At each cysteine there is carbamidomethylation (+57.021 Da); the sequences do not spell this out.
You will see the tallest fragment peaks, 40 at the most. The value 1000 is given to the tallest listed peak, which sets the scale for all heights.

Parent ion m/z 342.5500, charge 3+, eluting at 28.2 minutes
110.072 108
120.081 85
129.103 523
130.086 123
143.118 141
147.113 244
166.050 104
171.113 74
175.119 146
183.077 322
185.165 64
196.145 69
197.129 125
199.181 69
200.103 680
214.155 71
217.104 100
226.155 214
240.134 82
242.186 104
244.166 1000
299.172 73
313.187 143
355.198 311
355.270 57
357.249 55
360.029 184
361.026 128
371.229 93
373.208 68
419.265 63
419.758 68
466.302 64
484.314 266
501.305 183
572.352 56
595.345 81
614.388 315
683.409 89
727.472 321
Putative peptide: VAQILKEPK
Estimated probability: 0.99
Also possible: -
Monoisotopic mass: 1024.6281 Da
Matched intensity: 72%
Bonds covered: 7 of 8
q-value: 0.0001
Species: Homo sapiens
Neutral mass: 1024.628 Da
Order not fixed by the main ion series: V1-A2
Fragment assignments:
y2 244.166
int(AQ) 200.103
y1-H2O 129.103
y6 727.472
y5 614.388
y3-H2O 355.198
int(ILKE) 484.314
y1 147.113
y2-H2O 226.155
y4 501.305
int(AQI) 313.187
a2 143.118
y1-NH3 130.086
int(LK) 242.186
int(LKE) 371.229
b2 171.113
b3 299.172
y3 373.208
y7-NH3^2 419.758
y7-H2O^2 419.265
int(ILK) 355.270

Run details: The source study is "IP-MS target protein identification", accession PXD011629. Conditions of this sample: material: SDS-PAGE gel band of immunoprecipitate; treatment: immunoprecipitation with monoclonal antibody; extract: antibody pull-down, in-gel digest. The digestion used trypsin. For these spectra the fragmentation method was HCD.